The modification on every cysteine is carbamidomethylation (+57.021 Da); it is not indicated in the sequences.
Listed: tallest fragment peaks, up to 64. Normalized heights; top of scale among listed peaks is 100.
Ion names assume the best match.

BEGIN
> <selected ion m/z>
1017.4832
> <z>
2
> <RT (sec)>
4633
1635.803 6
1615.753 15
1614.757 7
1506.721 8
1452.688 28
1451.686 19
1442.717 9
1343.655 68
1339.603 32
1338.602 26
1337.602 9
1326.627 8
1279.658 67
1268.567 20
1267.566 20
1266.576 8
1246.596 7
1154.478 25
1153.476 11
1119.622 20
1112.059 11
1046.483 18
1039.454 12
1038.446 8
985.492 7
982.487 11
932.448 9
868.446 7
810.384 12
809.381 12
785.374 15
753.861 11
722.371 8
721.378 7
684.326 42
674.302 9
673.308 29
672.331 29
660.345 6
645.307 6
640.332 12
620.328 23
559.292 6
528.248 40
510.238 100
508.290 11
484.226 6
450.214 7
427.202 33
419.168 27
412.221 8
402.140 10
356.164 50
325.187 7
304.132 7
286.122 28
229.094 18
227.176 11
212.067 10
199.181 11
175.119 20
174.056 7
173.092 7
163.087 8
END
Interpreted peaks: {"y1": 175.119, "y3": 450.214, "y5": 684.326, "y6": 785.374, "y7": 932.448, "y8": 1046.483, "y10": 1246.596, "y11": 1343.655, "y11(2+)": 672.331, "y12": 1506.721, "y12(2+)": 753.861, "b3": 356.164, "b4": 427.202, "b5": 528.248, "y5-CH4SO": 620.328, "y6-CH4SO": 721.378, "y7-CH4SO": 868.446, "y8-CH4SO": 982.487, "y11-CH4SO": 1279.658, "y11-NH3": 1326.627, "y11-CH4SO(2+)": 640.332, "y12-CH4SO": 1442.717, "b5-H2O": 510.238, "b6-H2O": 673.308, "parent-CH4SO(2+)": 985.492, "internal AT": 173.092, "internal MAT-H2O": 286.122, "internal MAT": 304.132, "internal PSLN": 412.221, "internal PSLNF": 559.292}
Rank 1: (-17.03)-QIMATYPSLNFTPHQM(+15.99)R (confidence 99%)
Modifications: cyclisation to pyroglutamate on the N-terminus and oxidation on M16
Chemical formula: C90H136N24O26S2
Calculated mass: 2032.9499 Da
Matched intensity: 60%
Cleavages seen: 11 of 16
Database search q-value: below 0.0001
From protein: H15 domain-containing protein (Esi_0057_0056, D7G4I5)
Location: 34-50
Observed mass: 2032.952 Da
Residues whose order the peaks leave open: Q1-M3, S8-L9, P13-H14, Q15-M16

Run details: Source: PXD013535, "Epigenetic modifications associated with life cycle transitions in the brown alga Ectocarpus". Source species: Ectocarpus siliculosus. Conditions of this sample: strain: Ec32; material: histones from isolated nuclei; extract: acid-extracted histones, SDS-PAGE gel band, protease digest. Proteolysis was carried out with trypsin. Instrument used: Q Exactive HF-X. Fragmentation used: HCD.